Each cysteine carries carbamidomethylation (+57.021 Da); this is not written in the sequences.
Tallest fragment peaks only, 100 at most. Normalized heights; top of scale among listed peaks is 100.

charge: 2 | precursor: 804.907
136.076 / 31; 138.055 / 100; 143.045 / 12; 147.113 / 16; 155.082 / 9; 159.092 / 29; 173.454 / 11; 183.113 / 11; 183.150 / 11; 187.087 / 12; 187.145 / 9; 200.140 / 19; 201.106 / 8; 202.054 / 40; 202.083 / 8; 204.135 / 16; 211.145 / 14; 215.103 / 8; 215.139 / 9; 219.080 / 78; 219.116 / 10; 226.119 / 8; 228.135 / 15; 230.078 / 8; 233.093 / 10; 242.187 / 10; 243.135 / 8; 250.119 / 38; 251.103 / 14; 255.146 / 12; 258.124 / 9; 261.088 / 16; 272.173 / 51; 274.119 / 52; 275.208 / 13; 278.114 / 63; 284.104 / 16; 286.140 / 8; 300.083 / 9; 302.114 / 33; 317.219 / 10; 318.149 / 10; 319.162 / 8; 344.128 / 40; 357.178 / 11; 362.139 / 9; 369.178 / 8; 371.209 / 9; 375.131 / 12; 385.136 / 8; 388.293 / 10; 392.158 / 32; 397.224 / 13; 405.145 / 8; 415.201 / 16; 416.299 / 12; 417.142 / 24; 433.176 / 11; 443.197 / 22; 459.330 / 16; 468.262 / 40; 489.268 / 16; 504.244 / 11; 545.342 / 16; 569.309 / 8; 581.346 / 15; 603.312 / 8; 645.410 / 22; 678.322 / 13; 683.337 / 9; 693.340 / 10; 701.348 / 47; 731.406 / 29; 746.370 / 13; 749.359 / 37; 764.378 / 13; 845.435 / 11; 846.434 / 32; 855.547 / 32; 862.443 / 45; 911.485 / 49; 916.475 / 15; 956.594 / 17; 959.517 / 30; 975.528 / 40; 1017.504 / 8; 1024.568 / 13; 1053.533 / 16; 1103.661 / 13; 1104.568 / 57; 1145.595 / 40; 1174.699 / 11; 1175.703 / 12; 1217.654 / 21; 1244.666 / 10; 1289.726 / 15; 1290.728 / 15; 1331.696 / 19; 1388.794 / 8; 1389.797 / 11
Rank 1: NYNIEILANYEPR
Confidence in the match: almost certain, 99%
Molecular formula: C72H109N19O23
Calculated monoisotopic mass: 1607.7944 Da
Share of listed intensity explained: 25%
Bond coverage: 8 of 12
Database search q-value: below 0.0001
Measured neutral mass: 1607.799 Da
Stretches of unproven order: N1-Y2, N9-E11, P12-R13
Fragment assignments: y2 at 272.173, y5 at 678.322, y6 at 749.359, y7 at 862.443, y8 at 975.528, y9 at 1104.568, y10 at 1217.654, y11 at 1331.696, b2 at 278.114, b3 at 392.158, y2-NH3 at 255.146, b2-NH3 at 261.088, b3-NH3 at 375.131, a2 at 250.119, internal-NIE at 357.178, immonium Y at 136.076
Probable co-eluting peptide: AM[+15.9949]VDAFTPIWALKK (2+, m/z 803.94): y1 at 147.113, b2 at 219.080, y2 at 275.208, b3 at 318.149, y3 at 388.293, b4 at 433.176, y4 at 459.330, y5 at 645.410, y7 at 855.547, y8 at 956.594, y9 at 1103.661, y10 at 1174.699, y11 at 1289.726, y12 at 1388.794

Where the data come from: Sample from Fusobacterium nucleatum subsp. nucleatum ATCC 23726. Experimental condition: strain: ATCC 23726; material: cells; genome: NZ_CP028109.1. Protease: trypsin. For these measurements the instrument was Orbitrap Fusion and fragmentation was done by HCD.